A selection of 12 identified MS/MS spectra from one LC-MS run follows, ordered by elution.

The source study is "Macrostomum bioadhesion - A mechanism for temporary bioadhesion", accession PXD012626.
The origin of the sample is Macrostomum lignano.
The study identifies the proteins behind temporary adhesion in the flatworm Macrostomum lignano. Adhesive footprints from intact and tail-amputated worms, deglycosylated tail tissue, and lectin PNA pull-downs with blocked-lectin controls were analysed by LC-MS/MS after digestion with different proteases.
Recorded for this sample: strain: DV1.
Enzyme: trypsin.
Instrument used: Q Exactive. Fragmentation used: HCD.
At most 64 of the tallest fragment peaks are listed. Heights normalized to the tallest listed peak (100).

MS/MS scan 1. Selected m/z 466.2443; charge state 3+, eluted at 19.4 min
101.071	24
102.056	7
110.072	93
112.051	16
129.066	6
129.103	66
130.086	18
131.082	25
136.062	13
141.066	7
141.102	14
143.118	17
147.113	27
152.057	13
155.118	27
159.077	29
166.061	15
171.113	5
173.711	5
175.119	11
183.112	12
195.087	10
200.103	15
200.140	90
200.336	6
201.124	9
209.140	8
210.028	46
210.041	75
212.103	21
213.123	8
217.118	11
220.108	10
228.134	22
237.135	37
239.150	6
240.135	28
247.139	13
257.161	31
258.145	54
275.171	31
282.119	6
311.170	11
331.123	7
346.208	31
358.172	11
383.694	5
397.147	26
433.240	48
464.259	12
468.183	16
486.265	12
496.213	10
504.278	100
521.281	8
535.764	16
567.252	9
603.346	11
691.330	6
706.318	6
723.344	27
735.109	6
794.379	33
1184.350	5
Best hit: NIVHGSDAVASAQK (very high)
Mods: none; Molecular formula: C58H97N19O21; Precursor mass error: +0.3 ppm; Explained intensity: 69%
Assigned peaks: 504.278 -> y5, 110.072 -> immonium H, 200.140 -> a2, 129.103 -> y1-H2O, 258.145 -> y2-NH3, 433.240 -> y4, 237.135 -> internal VH, 794.379 -> b8, 346.208 -> y3, 257.161 -> y2-H2O, 275.171 -> y2, 159.077 -> internal AS, 723.344 -> b7, 147.113 -> y1, 397.147 -> internal HGSD, 131.082 -> internal AS-CO, 101.071 -> immonium Q, 228.134 -> b2, 130.086 -> y1-NH3, 143.118 -> internal AV-CO, 535.764 -> y11(2+), 200.103 -> internal AQ, 486.265 -> y5-H2O, 464.259 -> b4, 358.172 -> internal ASAQ, 603.346 -> y6, 195.087 -> internal HG, 209.140 -> internal VH-CO, 521.281 -> b5, 331.123 -> internal GSDA, 141.066 -> internal AS-H2O, 706.318 -> b7-NH3, 282.119 -> internal HGS, 171.113 -> internal AV

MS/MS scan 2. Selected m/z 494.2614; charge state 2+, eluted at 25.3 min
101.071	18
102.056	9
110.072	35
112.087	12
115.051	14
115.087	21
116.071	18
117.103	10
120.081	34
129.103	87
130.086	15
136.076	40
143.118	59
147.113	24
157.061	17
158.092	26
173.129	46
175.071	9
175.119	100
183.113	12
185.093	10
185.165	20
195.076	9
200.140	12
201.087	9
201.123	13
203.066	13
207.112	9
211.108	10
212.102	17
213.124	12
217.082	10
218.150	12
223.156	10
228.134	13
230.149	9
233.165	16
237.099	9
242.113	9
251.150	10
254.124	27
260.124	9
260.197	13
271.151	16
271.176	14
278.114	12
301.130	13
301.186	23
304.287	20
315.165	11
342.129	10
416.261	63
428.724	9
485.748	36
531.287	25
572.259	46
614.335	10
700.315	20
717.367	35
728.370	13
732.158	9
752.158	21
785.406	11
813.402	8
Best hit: NRWDQLR (very high)
Mods: none; Molecular formula: C42H66N16O12; Precursor mass error: +3.7 ppm; Explained intensity: 36%
Assigned peaks: 175.119 -> y1, 416.261 -> y3, 572.259 -> b4, 485.748 -> precursor-NH3(2+), 717.367 -> y5, 254.124 -> b2-NH3, 158.092 -> y1-NH3, 531.287 -> y4, 700.315 -> b5, 101.071 -> immonium Q, 271.151 -> b2, 271.176 -> y2-NH3, 112.087 -> immonium R-NH3, 785.406 -> a6, 428.724 -> y6-NH3(2+), 813.402 -> b6

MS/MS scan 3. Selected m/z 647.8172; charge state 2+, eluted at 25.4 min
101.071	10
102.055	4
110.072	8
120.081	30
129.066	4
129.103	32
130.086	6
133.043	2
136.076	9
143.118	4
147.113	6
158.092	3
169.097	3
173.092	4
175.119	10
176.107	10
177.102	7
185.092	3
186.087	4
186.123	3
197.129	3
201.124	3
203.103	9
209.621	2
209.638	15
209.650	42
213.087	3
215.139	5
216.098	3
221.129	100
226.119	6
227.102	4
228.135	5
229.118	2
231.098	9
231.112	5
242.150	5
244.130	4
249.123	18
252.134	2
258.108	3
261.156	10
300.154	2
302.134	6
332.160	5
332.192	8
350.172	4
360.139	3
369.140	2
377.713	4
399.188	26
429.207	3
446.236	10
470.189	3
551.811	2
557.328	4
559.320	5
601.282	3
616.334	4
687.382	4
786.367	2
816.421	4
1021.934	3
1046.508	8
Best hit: TFTEEQLNANK (very high)
Mods: none; Molecular formula: C55H87N15O21; Precursor mass error: -0.2 ppm; Explained intensity: 60%
Assigned peaks: 221.129 -> a2, 129.103 -> y1-H2O, 120.081 -> immonium F, 249.123 -> b2, 101.071 -> immonium Q, 261.156 -> y2, 446.236 -> y4, 203.103 -> internal TE-CO, 231.098 -> internal TE, 1046.508 -> y9, 332.192 -> y3, 147.113 -> y1, 130.086 -> y1-NH3, 332.160 -> b3-H2O, 242.150 -> internal QL, 228.135 -> internal LN, 559.320 -> y5, 231.112 -> b2-H2O, 816.421 -> y7, 350.172 -> b3, 244.130 -> y2-NH3, 102.055 -> immonium E, 186.087 -> internal NA, 687.382 -> y6, 429.207 -> y4-NH3, 158.092 -> internal NA-CO, 258.108 -> internal EQ, 360.139 -> internal TEE, 213.087 -> internal TE-H2O

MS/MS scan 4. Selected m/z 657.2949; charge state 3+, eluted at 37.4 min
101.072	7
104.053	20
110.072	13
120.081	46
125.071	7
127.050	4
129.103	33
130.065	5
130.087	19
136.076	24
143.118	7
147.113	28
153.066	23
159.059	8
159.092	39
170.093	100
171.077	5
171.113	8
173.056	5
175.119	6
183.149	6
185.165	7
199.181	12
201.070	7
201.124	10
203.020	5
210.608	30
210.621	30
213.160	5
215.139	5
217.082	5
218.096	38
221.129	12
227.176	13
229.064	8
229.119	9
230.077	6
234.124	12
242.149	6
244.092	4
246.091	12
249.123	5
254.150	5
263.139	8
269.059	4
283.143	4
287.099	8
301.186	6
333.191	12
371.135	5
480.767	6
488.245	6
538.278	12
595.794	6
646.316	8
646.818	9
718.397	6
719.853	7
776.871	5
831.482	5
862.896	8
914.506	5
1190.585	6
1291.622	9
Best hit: NMGDNFTDDEIRQTWK (very high)
Mods: none; Molecular formula: C83H124N24O30S; Precursor mass error: -0.4 ppm; Explained intensity: 44%
Assigned peaks: 120.081 -> immonium F, 159.092 -> immonium W, 218.096 -> a2, 129.103 -> y1-H2O, 147.113 -> y1, 104.053 -> immonium M, 130.087 -> y1-NH3, 246.091 -> b2, 538.278 -> y8(2+), 333.191 -> y2, 1291.622 -> y10, 646.818 -> y10(2+) 13C, 287.099 -> internal GDN, 862.896 -> y14(2+), 229.064 -> b2-NH3, 646.316 -> y10(2+), 719.853 -> y11(2+), 101.072 -> immonium Q, 718.397 -> y5, 595.794 -> y9(2+), 1190.585 -> y9, 480.767 -> y7(2+), 831.482 -> y6, 776.871 -> y12(2+)

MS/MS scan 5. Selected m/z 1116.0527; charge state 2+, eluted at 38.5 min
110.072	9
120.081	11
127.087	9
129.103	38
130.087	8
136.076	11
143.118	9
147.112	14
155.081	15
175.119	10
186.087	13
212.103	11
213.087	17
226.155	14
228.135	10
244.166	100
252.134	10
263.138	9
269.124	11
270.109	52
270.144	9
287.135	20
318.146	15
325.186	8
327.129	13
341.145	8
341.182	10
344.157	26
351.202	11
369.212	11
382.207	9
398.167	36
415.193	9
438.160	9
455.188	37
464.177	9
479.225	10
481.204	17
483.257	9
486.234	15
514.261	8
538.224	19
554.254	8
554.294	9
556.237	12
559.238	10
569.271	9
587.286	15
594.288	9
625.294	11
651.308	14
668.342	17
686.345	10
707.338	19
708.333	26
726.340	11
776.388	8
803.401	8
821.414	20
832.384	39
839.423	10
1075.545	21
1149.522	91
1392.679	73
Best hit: AVGPDGQTIPGYPATVNAYDPK (high)
Mods: none; Molecular formula: C100H151N25O33; Precursor mass error: +0.1 ppm; Explained intensity: 57%
Assigned peaks: 244.166 -> y2, 1392.679 -> y13, 270.109 -> internal GPD, 129.103 -> y1-H2O, 398.167 -> internal PDGQ, 708.333 -> b8-H2O, 1075.545 -> y10, 821.414 -> b9-H2O, 287.135 -> internal GQT, 707.338 -> y6, 587.286 -> internal PGYPAT, 318.146 -> internal PGY, 486.234 -> internal PGYPA, 147.112 -> y1, 226.155 -> y2-H2O, 327.129 -> internal GPDG, 369.212 -> internal TIPG, 726.340 -> b8, 136.076 -> immonium Y, 625.294 -> b7, 269.124 -> internal GQT-H2O, 341.182 -> y3-H2O, 228.135 -> b3, 252.134 -> internal PAT-H2O, 839.423 -> b9, 479.225 -> b6-H2O, 270.144 -> internal PAT, 554.294 -> internal PATVNA, 464.177 -> internal NAYD, 483.257 -> internal PATVN, 143.118 -> a2, 130.087 -> y1-NH3, 325.186 -> b4

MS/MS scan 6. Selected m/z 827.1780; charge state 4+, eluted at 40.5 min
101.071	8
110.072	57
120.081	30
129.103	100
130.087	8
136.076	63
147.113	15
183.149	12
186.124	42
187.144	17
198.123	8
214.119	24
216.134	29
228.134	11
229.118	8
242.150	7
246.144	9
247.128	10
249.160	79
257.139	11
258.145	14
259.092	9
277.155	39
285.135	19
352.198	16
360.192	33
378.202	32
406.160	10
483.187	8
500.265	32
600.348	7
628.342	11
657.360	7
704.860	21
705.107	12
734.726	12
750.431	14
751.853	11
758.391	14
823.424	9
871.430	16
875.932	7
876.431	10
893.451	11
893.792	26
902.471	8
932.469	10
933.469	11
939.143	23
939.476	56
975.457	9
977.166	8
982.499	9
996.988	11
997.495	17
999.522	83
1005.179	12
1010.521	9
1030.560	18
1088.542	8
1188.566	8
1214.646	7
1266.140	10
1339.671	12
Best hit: YITIHFNTDSSRPFAIEVSKPINRDEQK (high)
Mods: none; Molecular formula: C147H229N41O46; Precursor mass error: -0.3 ppm; Explained intensity: 75%
Assigned peaks: 129.103 -> y1-H2O, 999.522 -> y8, 249.160 -> a2, 136.076 -> immonium Y, 110.072 -> immonium H, 939.476 -> y24(3+) 13C, 277.155 -> b2, 360.192 -> b3-H2O, 378.202 -> b3, 500.265 -> y8(2+), 120.081 -> immonium F, 216.134 -> internal SK, 893.792 -> y23(3+) 13C, 939.143 -> y24(3+), 285.135 -> internal HF, 997.495 -> b17(2+) 13C, 352.198 -> internal TIH, 871.430 -> b7-H2O, 147.113 -> y1, 258.145 -> y2-NH3, 1339.671 -> y23(2+), 257.139 -> internal HF-CO, 628.342 -> b5, 893.451 -> y23(3+), 996.988 -> b17(2+), 228.134 -> internal IN, 1266.140 -> y22(2+), 876.431 -> b15(2+) 13C, 932.469 -> b16(2+), 982.499 -> y8-NH3, 1010.521 -> y26(3+), 229.118 -> internal EV, 902.471 -> y7, 101.071 -> immonium Q, 130.087 -> y1-NH3, 198.123 -> internal SK-H2O, 657.360 -> y11(2+), 1214.646 -> y10, 875.932 -> b15(2+), 600.348 -> a5

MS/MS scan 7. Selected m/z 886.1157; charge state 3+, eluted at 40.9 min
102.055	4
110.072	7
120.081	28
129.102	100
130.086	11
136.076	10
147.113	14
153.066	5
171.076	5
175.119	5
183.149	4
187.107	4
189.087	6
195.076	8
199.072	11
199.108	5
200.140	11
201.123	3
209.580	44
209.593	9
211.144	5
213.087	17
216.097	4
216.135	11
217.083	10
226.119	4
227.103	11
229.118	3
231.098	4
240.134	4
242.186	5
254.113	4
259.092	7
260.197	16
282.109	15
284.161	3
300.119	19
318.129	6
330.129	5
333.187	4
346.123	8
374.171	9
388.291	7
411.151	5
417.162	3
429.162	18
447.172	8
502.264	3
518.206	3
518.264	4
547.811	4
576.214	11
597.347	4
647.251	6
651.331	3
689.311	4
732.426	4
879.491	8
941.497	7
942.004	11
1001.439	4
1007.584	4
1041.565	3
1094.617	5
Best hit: (ac)-STSEEAKPEFLSDVSKFNTEKLK (very high)
Mods: acetylation on the N-terminus; Molecular formula: C117H186N28O42; Precursor mass error: -1.0 ppm; Explained intensity: 60%; Source protein: Thymosin beta (BOX15_Mlig016979g1, A0A267DFY6)
Assigned peaks: 129.102 -> y1-H2O, 120.081 -> immonium F, 300.119 -> b3-H2O, 429.162 -> b4-H2O, 213.087 -> b2-H2O, 260.197 -> y2, 147.113 -> y1, 942.004 -> y16(2+) 13C, 130.086 -> y1-NH3, 576.214 -> b5, 374.171 -> internal PEF, 879.491 -> y7, 346.123 -> internal SEE, 447.172 -> b4, 941.497 -> y16(2+), 388.291 -> y3, 647.251 -> b6, 318.129 -> b3, 1094.617 -> y9, 330.129 -> internal EEA, 242.186 -> y2-H2O, 102.055 -> a1, 732.426 -> y6, 231.098 -> b2, 1007.584 -> y8, 547.811 -> y9(2+), 689.311 -> internal PEFLSD, 1001.439 -> b9, 597.347 -> y10(2+), 417.162 -> internal SEEA, 502.264 -> internal KPEF

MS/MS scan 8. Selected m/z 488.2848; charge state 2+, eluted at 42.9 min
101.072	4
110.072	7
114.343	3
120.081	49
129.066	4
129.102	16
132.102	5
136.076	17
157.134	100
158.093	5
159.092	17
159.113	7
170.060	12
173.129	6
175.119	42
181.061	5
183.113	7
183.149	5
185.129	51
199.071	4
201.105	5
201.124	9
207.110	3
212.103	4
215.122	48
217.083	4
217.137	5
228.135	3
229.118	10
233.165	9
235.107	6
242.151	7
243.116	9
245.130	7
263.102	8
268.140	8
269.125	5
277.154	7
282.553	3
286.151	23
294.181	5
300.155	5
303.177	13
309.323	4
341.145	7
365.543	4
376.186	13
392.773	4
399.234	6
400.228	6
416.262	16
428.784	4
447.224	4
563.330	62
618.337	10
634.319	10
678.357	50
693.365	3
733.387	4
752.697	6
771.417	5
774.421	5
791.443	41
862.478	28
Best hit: LALDFIQR (very high)
Mods: none; Molecular formula: C45H74N12O12; Precursor mass error: +0.1 ppm; Explained intensity: 65%
Assigned peaks: 157.134 -> a2, 563.330 -> y4, 185.129 -> b2, 678.357 -> y5, 120.081 -> immonium F, 175.119 -> y1, 791.443 -> y6, 862.478 -> y7, 286.151 -> y2-NH3, 416.262 -> y3, 376.186 -> internal LDF, 303.177 -> y2, 229.118 -> internal LD, 201.124 -> internal LD-CO, 263.102 -> internal DF, 242.151 -> internal IQ, 399.234 -> y3-NH3, 235.107 -> internal DF-CO, 300.155 -> internal ALD, 158.093 -> y1-NH3, 774.421 -> y6-NH3, 447.224 -> internal ALDF, 101.072 -> immonium Q

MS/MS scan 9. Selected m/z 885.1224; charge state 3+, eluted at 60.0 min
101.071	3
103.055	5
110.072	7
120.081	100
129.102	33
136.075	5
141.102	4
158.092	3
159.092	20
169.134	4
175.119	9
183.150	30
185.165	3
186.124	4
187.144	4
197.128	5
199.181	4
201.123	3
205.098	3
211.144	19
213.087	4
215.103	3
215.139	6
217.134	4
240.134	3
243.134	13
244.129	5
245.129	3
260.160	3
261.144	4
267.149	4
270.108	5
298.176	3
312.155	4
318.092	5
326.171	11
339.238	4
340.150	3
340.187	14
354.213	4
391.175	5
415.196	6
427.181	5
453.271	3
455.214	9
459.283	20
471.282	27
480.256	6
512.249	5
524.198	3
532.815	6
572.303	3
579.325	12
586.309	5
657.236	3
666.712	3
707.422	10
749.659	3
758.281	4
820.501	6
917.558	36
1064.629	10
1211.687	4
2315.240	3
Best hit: (pyro)-QDLSDDTGKVDATLFFPLKVTGFR (very high)
Mods: cyclisation to pyroglutamate on the N-terminus; Molecular formula: C121H185N29O38; Precursor mass error: +0.7 ppm; Explained intensity: 60%
Assigned peaks: 120.081 -> immonium F, 917.558 -> y8, 183.150 -> internal PL-CO, 459.283 -> y8(2+), 211.144 -> internal PL, 579.325 -> y5, 1064.629 -> y9, 707.422 -> y6, 175.119 -> y1, 532.815 -> y9(2+), 480.256 -> y4, 215.139 -> internal TL, 820.501 -> y7, 318.092 -> internal SDD, 197.128 -> internal TL-H2O, 427.181 -> b4, 1211.687 -> y10, 187.144 -> internal TL-CO, 339.238 -> internal PLK, 186.124 -> internal GK, 217.134 -> internal FP-CO, 312.155 -> a3, 758.281 -> b7, 354.213 -> y6(2+), 340.150 -> b3, 201.123 -> internal LS, 524.198 -> b5-H2O, 215.103 -> internal VD, 245.129 -> internal FP, 158.092 -> y1-NH3, 657.236 -> b6, 101.071 -> immonium Q, 205.098 -> internal GF

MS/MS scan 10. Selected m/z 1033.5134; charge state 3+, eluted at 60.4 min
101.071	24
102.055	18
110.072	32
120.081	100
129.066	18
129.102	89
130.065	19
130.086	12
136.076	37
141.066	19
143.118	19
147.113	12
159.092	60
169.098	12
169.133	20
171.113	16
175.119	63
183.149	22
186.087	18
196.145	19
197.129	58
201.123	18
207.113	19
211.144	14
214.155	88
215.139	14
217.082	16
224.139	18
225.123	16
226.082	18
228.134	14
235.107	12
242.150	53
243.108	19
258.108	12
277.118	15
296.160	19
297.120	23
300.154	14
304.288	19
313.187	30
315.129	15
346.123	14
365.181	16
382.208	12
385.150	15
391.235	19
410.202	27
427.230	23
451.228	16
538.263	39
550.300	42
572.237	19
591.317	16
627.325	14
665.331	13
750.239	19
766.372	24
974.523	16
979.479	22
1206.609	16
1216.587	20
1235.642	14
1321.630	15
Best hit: QLANQLGLEFFETSAKDNLNVTDVFER (high)
Mods: none; Molecular formula: C137H212N36O46; Precursor mass error: -5.6 ppm; Explained intensity: 52%
Assigned peaks: 120.081 -> immonium F, 214.155 -> a2, 175.119 -> y1, 242.150 -> b2, 550.300 -> y4, 538.263 -> b5-NH3, 313.187 -> b3, 410.202 -> b4-NH3, 101.071 -> a1, 766.372 -> y6, 427.230 -> b4, 979.479 -> y8, 243.108 -> internal NQ, 296.160 -> b3-NH3, 143.118 -> internal LG-CO, 186.087 -> internal AN, 201.123 -> internal VT, 224.139 -> b2-H2O, 102.055 -> immonium E, 171.113 -> internal LG, 225.123 -> b2-NH3, 451.228 -> y3, 217.082 -> internal TD, 1206.609 -> y10, 1321.630 -> y11, 277.118 -> internal EF, 228.134 -> internal NL, 300.154 -> internal GLE, 665.331 -> y5

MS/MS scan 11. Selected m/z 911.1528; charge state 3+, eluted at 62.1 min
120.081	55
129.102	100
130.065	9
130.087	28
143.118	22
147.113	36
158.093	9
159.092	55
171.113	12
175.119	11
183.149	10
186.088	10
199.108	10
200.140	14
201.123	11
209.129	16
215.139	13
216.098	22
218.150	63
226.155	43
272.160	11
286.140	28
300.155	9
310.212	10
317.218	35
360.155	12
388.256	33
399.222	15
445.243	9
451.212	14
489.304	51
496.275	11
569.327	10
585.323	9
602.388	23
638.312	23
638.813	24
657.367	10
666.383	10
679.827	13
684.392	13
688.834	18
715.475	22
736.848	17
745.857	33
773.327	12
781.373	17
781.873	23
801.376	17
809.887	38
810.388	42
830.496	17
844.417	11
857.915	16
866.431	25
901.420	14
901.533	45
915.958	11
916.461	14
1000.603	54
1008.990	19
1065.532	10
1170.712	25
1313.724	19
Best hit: KPGMTRDDLFNTNAGIVADLITAVAK (very high)
Mods: none; Molecular formula: C119H199N33O38S; Precursor mass error: -0.3 ppm; Explained intensity: 84%
Assigned peaks: 129.102 -> y1-H2O, 218.150 -> y2, 120.081 -> immonium F, 1000.603 -> y10, 489.304 -> y5, 901.533 -> y9, 226.155 -> b2, 810.388 -> b15(2+) 13C, 809.887 -> b15(2+), 147.113 -> y1, 317.218 -> y3, 745.857 -> b13(2+), 388.256 -> y4, 286.140 -> internal VAD, 130.087 -> y1-NH3, 866.431 -> b16(2+), 1170.712 -> y12, 638.813 -> b11(2+) 13C, 781.873 -> b14(2+) 13C, 602.388 -> y6, 638.312 -> b11(2+), 143.118 -> internal GI-CO, 715.475 -> y7, 216.098 -> internal NT, 1008.990 -> b19(2+), 688.834 -> b12(2+), 830.496 -> y8, 801.376 -> b15-NH3(2+), 736.848 -> b13-H2O(2+), 781.373 -> b14(2+), 209.129 -> b2-NH3, 857.915 -> b16-NH3(2+), 399.222 -> internal IVAD, 200.140 -> y2-H2O, 451.212 -> b8(2+), 916.461 -> b17(2+) 13C, 901.420 -> b8, 679.827 -> b12-H2O(2+), 215.139 -> internal IT, 171.113 -> internal GI, 272.160 -> internal TAV, 201.123 -> y2-NH3, 915.958 -> b17(2+), 186.088 -> internal NA, 1065.532 -> b20(2+), 158.093 -> internal NA-CO, 300.155 -> internal ADL

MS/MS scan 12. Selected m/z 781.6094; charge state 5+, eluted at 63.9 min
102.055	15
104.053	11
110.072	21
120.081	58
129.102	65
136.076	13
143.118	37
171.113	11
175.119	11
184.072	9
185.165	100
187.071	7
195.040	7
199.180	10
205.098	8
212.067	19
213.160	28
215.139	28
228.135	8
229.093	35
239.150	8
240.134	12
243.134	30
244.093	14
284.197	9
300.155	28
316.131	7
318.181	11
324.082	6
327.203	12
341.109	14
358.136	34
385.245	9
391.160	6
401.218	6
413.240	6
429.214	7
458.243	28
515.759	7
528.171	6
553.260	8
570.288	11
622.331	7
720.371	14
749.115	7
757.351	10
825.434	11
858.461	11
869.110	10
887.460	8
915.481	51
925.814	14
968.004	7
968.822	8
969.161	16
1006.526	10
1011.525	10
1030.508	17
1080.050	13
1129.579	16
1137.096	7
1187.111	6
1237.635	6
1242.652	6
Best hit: VINNEFGILEGLMTTIHSYTATQKIVDGPSGKQWR (very high)
Mods: none; Molecular formula: C174H275N47O53S; Precursor mass error: +3.0 ppm; Explained intensity: 80%
Assigned peaks: 185.165 -> a2, 120.081 -> immonium F, 915.481 -> y8, 143.118 -> internal GI-CO, 229.093 -> internal NN, 358.136 -> internal NNE, 243.134 -> internal LE, 458.243 -> y8(2+), 213.160 -> b2, 215.139 -> internal TI, 300.155 -> internal LEG, 110.072 -> immonium H, 1030.508 -> y9, 1129.579 -> b10, 969.161 -> y26(3+) 13C, 102.055 -> immonium E, 925.814 -> b25(3+), 244.093 -> internal NE, 720.371 -> y19(3+), 136.076 -> immonium Y, 1080.050 -> y19(2+), 327.203 -> b3, 175.119 -> y1, 858.461 -> y7, 171.113 -> internal GI, 570.288 -> b5, 318.181 -> internal FGI, 825.434 -> y22(3+), 104.053 -> immonium M, 757.351 -> b7-NH3, 1011.525 -> y18(2+), 869.110 -> y23(3+), 1006.526 -> y27(3+), 284.197 -> internal GIL, 228.135 -> internal IN, 205.098 -> internal FG, 887.460 -> b8, 968.822 -> y26(3+), 553.260 -> b5-NH3, 187.071 -> internal EG, 968.004 -> y17(2+), 515.759 -> y9(2+), 1237.635 -> y22(2+), 1187.111 -> y21(2+), 413.240 -> internal GILE, 391.160 -> internal NEF, 1242.652 -> y11